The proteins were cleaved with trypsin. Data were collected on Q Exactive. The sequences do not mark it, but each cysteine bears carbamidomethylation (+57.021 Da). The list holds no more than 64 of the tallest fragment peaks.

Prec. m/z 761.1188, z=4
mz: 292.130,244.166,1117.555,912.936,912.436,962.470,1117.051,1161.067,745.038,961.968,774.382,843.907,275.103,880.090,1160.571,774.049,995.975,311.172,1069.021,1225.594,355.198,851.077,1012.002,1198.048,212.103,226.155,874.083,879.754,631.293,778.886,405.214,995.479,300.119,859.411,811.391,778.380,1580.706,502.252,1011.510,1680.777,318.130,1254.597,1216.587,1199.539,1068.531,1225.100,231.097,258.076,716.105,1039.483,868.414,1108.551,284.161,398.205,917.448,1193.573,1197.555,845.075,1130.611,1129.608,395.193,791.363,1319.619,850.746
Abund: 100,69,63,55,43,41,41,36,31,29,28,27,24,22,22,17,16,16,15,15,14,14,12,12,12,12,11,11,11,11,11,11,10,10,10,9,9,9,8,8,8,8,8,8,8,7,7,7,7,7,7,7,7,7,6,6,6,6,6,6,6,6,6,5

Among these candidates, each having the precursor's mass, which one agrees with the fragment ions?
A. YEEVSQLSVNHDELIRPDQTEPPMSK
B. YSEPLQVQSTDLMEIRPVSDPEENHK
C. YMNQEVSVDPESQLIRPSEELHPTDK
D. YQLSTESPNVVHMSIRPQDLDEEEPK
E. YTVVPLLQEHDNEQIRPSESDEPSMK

D fits best.

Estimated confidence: secure, 99%
Peak annotations: 212.103 [int. PN]; 226.155 [y2-H2O]; 231.097 [int. TE]; 244.166 [y2]; 275.103 [b2-NH3]; 292.130 [b2]; 300.119 [int. STE-H2O]; 311.172 [int. PNV]; 318.130 [int. STE]; 355.198 [y3-H2O]; 398.205 [int. SPNV]; 405.214 [b3]; 502.252 [y4]; 631.293 [y5]; 745.038 [y19+++]; 774.049 [y20+++]; 774.382 [y20+++ isotope]; 778.380 [y13++]; 778.886 [y13++ isotope]; 791.363 [b7-H2O]; 843.907 [b15++]; 850.746 [y22+++]; 851.077 [y22+++ isotope]; 859.411 [y7]; 879.754 [y23+++]; 880.090 [y23+++ isotope]; 912.436 [y15++]; 912.936 [y15++ isotope]; 917.448 [y24+++]; 961.968 [y16++]; 962.470 [y16++ isotope]; 1011.510 [y17++]; 1068.531 [y18++]; 1117.051 [y19++]; 1117.555 [y19++ isotope]; 1160.571 [y20++]; 1161.067 [y20++ isotope]; 1199.539 [y10]; 1216.587 [y21-NH3++]; 1225.100 [y21++]; 1225.594 [y21++ isotope]